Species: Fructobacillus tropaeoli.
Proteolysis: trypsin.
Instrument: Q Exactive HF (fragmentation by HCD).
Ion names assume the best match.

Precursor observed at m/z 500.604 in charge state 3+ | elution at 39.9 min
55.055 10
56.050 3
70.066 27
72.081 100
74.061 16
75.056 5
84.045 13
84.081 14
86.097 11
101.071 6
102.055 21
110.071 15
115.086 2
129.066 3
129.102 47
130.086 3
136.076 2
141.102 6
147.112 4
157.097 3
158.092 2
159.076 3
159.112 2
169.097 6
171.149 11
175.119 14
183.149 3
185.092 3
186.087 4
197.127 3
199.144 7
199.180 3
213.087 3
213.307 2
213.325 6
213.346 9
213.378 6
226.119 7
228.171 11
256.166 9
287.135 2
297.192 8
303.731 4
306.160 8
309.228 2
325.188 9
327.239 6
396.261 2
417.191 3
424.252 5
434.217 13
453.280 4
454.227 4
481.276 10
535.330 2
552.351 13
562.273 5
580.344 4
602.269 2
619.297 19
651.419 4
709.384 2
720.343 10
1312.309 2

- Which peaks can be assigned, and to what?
  - 175.119: y1 +R
- 306.160: y2 +M
- 434.217: y3 +Q
- 562.273: y4 +Q
- 619.297: y5 +G
- 720.343: y6 +T
- 228.171: b2 +VK
- 327.239: b3 +V
- 552.351: b6 +PAG
- 651.419: b7 +V
- 158.092: y1-NH3
- 417.191: y3-NH3
- 602.269: y5-NH3
- 309.228: b3-H2O
- 129.066: int AG
- 129.102: int GV-CO
- 141.102: int PA-CO
- 157.097: int GV
- 159.076: int TG
- 169.097: int PA
- 186.087: int GQ
- 197.127: int VP
- 226.119: int PAG
- 287.135: int TGQ
- 325.188: int VPAG
- 396.261: int KVPA
- 454.227: int PAGVE
- 70.066: imm P
- 72.081: imm V
- 74.061: imm T
- 84.045: imm E-H2O
- 84.081: imm K-NH3
- 101.071: imm Q
- 102.055: imm E

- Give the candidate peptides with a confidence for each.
  VKVPAGVETGQQMR [very strong]

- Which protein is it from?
  DnaJ-like molecular chaperone (FTRO_0011300, A0A3F3GYD3), residues 155 to 168 (shared; other genes: 1).

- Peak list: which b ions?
  b2, b3, b6 and b7.

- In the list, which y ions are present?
  y1, y2, y3, y4, y5 and y6.